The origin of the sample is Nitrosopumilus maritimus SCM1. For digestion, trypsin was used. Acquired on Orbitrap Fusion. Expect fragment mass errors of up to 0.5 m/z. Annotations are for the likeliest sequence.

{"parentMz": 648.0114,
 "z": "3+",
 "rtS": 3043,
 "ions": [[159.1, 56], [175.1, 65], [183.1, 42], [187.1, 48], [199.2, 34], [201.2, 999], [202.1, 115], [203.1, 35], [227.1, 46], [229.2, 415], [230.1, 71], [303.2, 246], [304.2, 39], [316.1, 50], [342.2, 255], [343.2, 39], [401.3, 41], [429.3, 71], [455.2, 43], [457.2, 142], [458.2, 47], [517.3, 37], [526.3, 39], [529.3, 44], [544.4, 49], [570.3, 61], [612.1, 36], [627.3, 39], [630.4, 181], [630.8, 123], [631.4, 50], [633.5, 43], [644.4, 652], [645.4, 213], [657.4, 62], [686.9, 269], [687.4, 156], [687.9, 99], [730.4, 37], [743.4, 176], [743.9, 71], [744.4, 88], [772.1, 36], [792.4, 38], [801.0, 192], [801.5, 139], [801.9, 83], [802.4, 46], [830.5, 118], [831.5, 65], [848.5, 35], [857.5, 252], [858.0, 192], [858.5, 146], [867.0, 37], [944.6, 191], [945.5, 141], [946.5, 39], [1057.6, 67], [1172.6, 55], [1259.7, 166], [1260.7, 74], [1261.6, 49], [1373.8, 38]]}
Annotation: 175.1 (y1 +R), 303.2 (y2 +K), 644.4 (y5 +PED), 743.4 (y6 +V), 830.5 (y7 +S), 944.6 (y8 +N), 1057.6 (y9 +I), 1172.6 (y10 +D), 1259.7 (y11 +S), 630.4 (y11^2+), 686.9 (y12^2+ +L), 801.0 (y14^2+ +DI), 857.5 (y15^2+ +L), 229.2 (b2 +DI), 342.2 (b3 +L), 457.2 (b4 +D), 570.3 (b5 +I), 401.3 (y3-17), 627.3 (y5-17), 848.5 (y15-18^2+), 201.2 (a2), 429.3 (a4), 458.2 (b4 isotope), 645.4 (y5 isotope), 831.5 (y7 isotope), 945.5 (y8 isotope), 1260.7 (y11 isotope)
Ranked matches:
- DILDILSDINSVPEDKR (confidence 99%)
Modifications: none; Molecular formula: C83H140N22O31; Calculated mass: 1941.0055 Da; Share of listed intensity explained: 69%; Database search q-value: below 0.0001; Source protein: Superoxide dismutase (Nmar_0394, A9A591); Location: 55-71; Neutral mass: 1941.012 Da; Residues the ladder does not order: D1-I2, P13-D15